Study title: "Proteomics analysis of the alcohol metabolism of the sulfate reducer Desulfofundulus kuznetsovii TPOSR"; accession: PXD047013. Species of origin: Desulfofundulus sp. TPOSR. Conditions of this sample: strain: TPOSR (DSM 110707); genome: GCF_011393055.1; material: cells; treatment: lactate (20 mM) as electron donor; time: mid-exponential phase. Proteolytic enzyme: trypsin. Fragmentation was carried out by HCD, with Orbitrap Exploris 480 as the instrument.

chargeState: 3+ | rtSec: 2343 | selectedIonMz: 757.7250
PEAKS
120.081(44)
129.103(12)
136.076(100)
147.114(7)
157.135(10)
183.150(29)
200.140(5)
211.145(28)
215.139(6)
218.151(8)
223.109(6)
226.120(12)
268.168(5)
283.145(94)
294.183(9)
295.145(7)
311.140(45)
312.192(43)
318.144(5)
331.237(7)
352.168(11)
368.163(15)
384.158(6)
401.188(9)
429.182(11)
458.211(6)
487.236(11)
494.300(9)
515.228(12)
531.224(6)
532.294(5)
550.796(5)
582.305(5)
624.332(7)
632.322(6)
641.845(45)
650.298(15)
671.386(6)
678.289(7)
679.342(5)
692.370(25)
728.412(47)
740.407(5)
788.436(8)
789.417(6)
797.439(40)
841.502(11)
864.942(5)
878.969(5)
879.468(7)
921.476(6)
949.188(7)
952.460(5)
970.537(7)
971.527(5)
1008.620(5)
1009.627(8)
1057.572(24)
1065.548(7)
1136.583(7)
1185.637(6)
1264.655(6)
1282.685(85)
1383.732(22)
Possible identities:
1. YFFGYPITPQSELPHYLAK [very high, 99%]
Mods: none
Molecular formula: C112H155N23O28
Calculated mass: 2270.1412 Da
Intensity explained: 85%
Bond coverage: 15 of 18
Order not shown by the fragments: Y1-F2, P6-I7, P14-H15
Peak labels:
  120.081 immonium F
  129.103 y1-H2O
  136.076 immonium Y
  147.114 y1
  183.150 internal-PI-CO
  200.140 y2-H2O
  211.145 internal-PI
  215.139 internal-IT
  218.151 y2
  226.120 internal-PQ
  283.145 a2
  294.183 internal-PIT-H2O
  295.145 internal-FF
  311.140 b2
  312.192 internal-PIT
  318.144 internal-GYP
  331.237 y3
  352.168 internal-FFG
  368.163 internal-FGY
  458.211 b3
  487.236 a4
  494.300 y4
  515.228 b4
  582.305 internal-PHYLA
  641.845 y11++
  650.298 a5
  678.289 b5
  692.370 y12++
  728.412 y6
  788.436 y14-H2O++
  797.439 y14++
  841.502 y7
  878.969 y15++
  879.468 y15++ M+1
  970.537 y8
  1057.572 y9
  1185.637 y10
  1282.685 y11
  1383.732 y12